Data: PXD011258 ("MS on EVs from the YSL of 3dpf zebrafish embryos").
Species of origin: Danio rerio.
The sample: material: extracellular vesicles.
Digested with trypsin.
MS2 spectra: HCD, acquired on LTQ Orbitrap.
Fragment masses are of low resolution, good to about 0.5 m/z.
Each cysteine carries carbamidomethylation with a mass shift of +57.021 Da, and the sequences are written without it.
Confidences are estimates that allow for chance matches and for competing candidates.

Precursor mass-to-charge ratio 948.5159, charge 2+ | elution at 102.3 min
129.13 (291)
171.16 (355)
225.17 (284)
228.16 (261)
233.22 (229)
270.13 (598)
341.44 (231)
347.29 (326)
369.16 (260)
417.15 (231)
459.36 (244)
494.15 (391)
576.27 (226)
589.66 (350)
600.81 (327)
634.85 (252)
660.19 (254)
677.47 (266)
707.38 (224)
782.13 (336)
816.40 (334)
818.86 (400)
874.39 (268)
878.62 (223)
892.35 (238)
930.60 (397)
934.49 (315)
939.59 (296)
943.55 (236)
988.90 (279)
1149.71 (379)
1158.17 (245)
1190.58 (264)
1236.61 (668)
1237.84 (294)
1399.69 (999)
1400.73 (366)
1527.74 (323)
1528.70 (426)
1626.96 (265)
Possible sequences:
  IGVVQYSSQVQNVFSLK (confidence 99%)
Formula: C86H138N22O26; Calculated mass: 1895.0153 Da; Mass error: +1.0 ppm; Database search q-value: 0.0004; Observed mass: 1895.017 Da
Assignments: 347.29 (y3) | 494.15 (y4) | 707.38 (y6) | 934.49 (y8) | 1149.71 (y10) | 1236.61 (y11) | 1399.69 (y12) | 1527.74 (y13) | 1626.96 (y14) | 892.35 (y16++) | 171.16 (b2) | 270.13 (b3) | 369.16 (b4) | 660.19 (b6) | 129.13 (y1-H2O) | 576.27 (y5-NH3) | 816.40 (b8-H2O) | 939.59 (parent-H2O++) | 1400.73 (y12 13C)